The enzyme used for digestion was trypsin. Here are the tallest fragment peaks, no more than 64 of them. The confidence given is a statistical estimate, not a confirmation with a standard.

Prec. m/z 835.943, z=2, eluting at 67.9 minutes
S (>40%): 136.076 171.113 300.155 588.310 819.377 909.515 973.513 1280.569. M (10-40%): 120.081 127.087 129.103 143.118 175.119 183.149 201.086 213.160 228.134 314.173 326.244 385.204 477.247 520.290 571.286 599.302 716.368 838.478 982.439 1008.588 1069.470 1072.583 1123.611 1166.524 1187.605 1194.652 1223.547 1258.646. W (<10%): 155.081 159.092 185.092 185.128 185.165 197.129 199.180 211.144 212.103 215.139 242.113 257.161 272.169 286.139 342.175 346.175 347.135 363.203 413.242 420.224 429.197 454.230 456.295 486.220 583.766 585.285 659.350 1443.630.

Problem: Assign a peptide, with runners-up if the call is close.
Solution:
  VAEIADVPLQDVM[+15.9949]VR [99%]

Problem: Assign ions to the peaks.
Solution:
- y8-CH4SO, 909.515
- y8, 973.513
- b3, 300.155
- b2, 171.113
- y1, 175.119
- y10-CH4SO, 1123.611
- y11-CH4SO, 1194.652
- internal AEI, 314.173
- a2, 143.118
- y9-CH4SO, 1008.588
- b6, 599.302
- y11, 1258.646
- y10, 1187.605
- y9, 1072.583
- y4, 520.290
- y4-CH4SO, 456.295
- b4, 413.242
- internal ADV, 286.139
- y2-NH3, 257.161
- internal EIAD, 429.197
- internal PLQD, 454.230

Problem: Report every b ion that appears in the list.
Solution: b2, b3, b4 and b6.